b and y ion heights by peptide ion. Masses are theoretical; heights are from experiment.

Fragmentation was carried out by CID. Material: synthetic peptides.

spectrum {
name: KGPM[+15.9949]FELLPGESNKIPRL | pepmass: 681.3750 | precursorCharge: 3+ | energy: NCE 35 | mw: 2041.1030
# mass  rel. int.  Annotation
288.203  1  y2
313.721  1  y5++
370.742  4  y6++
385.256  26  y3
410.207  1  b7++
414.259  9  y7++
430.212  1  b4
466.749  2  b8++
478.780  2  y8++
498.340  23  y4
507.291  1  y9++
515.276  1  b9++
555.817  100  y10++
577.280  2  b5
608.308  1  b11++
612.359  9  y11++
626.435  9  y5
651.824  1  b12++
668.901  7  y12++
706.323  6  b6
733.422  6  y13++
740.478  9  y6
772.893  3  b14++
806.956  9  y14++
819.407  18  b7
827.510  11  y7
829.435  14  b15++
877.961  1  b16++
880.474  4  y15++
929.001  4  y16++
932.491  48  b8
956.552  6  y8
957.511  35  y17++
1013.574  6  y9
1029.544  1  b9
1086.565  1  b10
1110.627  25  y10
1215.608  4  b11
1223.711  1  y11
1302.640  1  b12
1336.795  1  y12
1416.683  1  b13
1465.837  1  y13
1657.862  1  b15
}

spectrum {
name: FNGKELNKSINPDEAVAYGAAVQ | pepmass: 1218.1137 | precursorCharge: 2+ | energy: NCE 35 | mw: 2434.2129
# mass  rel. int.  Annotation
388.219  1  y4
445.241  1  y5
447.235  1  b4
576.278  3  b5
608.304  9  y6
623.333  1  b11++
679.341  10  y7
689.362  8  b6
729.373  1  b13++
778.409  2  y8
803.405  6  b7
829.413  1  b15++
849.446  3  y9
878.947  2  b16++
914.465  6  b17++
930.479  2  y18++
931.500  13  b8
978.489  6  y10
995.000  3  y19++
995.997  12  b18++
1018.532  3  b9
1024.508  7  b19++
1060.026  22  b20++
1087.558  17  y21++
1095.545  50  b21++
1131.616  32  b10
1145.079  100  b22++
1190.569  24  y12
1245.659  45  b11
1304.612  5  y13
1342.711  2  b12
1417.696  1  y14
1457.738  21  b13
1504.728  3  y15
1586.781  10  b14
1632.823  6  y16
1657.818  10  b15
1746.866  6  y17
1756.886  30  b16
1827.924  21  b17
1859.950  3  y18
1988.992  2  y19
1990.987  13  b18
}

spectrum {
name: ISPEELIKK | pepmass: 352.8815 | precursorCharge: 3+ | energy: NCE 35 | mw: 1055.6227
# mass  rel. int.  Annotation
138.108  1  y2++
147.113  1  y1
201.123  13  b2
251.192  1  y4++
275.208  1  y2
298.176  1  b3
315.713  2  y5++
388.292  1  y3
427.219  1  b4
428.761  100  y7++
455.766  1  b8++
472.277  24  y8++
501.376  2  y4
556.261  1  b5
630.419  1  y5
669.345  1  b6
759.461  1  y6
782.429  1  b7
}

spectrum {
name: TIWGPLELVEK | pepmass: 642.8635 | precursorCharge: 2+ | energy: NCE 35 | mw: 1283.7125
# mass  rel. int.  Annotation
215.139  5  b2
276.155  1  y2
375.224  1  y3
401.218  3  b3
414.247  2  y7++
442.758  1  y8++
458.240  6  b4
488.308  3  y4
535.798  100  y9++
555.293  1  b5
592.340  1  y10++
617.350  1  y5
668.377  1  b6
730.435  1  y6
797.419  1  b7
827.487  12  y7
884.509  15  y8
910.503  1  b8
1009.572  1  b9
1070.588  33  y9
1138.614  1  b10
}

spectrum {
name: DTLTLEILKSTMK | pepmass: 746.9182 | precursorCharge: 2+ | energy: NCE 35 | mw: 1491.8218
# mass  rel. int.  Annotation
217.082  3  b2
278.153  8  y2
330.166  7  b3
354.210  1  y6++
379.201  11  y3
431.214  17  b4
466.233  76  y4
475.273  3  y8++
514.305  4  b9++
531.815  8  y9++
544.298  11  b5
557.821  3  b10++
582.339  50  y10++
594.328  48  y5
608.345  10  b11++
638.881  59  y11++
673.340  27  b6
689.405  50  y12++
707.412  63  y6
786.424  28  b7
820.496  64  y7
899.508  19  b8
949.539  100  y8
1027.603  5  b9
1062.623  64  y9
1114.635  8  b10
1163.670  48  y10
1215.683  5  b11
1276.755  7  y11
1346.724  10  b12
}

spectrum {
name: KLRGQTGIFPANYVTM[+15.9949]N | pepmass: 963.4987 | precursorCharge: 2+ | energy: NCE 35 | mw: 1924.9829
# mass  rel. int.  Annotation
280.096  3  y2
381.144  18  y3
398.287  9  b3
455.309  2  b4
480.212  7  y4
501.298  1  b9++
583.367  9  b5
585.343  1  b11++
642.365  2  b12++
643.276  16  y5
684.415  16  b6
723.896  12  b13++
741.437  19  b7
757.319  12  y6
773.430  51  b14++
823.954  35  b15++
828.356  34  y7
842.909  9  y15++
854.521  76  b8
897.472  66  b16++
899.451  38  y16++
925.408  100  y8
}

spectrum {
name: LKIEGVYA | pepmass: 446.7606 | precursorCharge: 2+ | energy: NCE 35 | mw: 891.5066
# mass  rel. int.  Annotation
242.186  13  b2
253.118  100  y2
271.171  1  b5++
352.187  2  y3
355.270  5  b3
402.237  32  b7++
409.208  29  y4
484.313  44  b4
538.251  7  y5
541.334  2  b5
640.403  99  b6
651.335  20  y6
779.430  4  y7
803.466  30  b7
}

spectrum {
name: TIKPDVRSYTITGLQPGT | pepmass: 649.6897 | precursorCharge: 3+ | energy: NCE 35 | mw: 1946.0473
# mass  rel. int.  Annotation
215.139  1  b2
274.140  9  y3
278.160  1  b5++
343.234  1  b3
402.198  1  y4
405.745  1  b7++
440.287  1  b4
449.261  1  b8++
515.282  1  y5
530.793  1  b9++
555.314  2  b5
572.304  1  y6
581.317  1  b10++
637.859  2  b11++
654.382  1  b6
673.352  1  y7
688.383  5  b12++
696.878  1  y13++
716.893  1  b13++
754.391  1  y14++
773.435  6  b14++
786.436  1  y8
802.918  1  y15++
837.465  100  b15++
866.965  1  y16++
885.991  1  b16++
887.483  1  y9
897.515  1  b8
914.502  1  b17++
923.507  1  y17++
1050.547  1  y10
1060.579  1  b9
1137.579  1  y11
1161.626  1  b10
1274.710  1  b11
1375.758  1  b12
}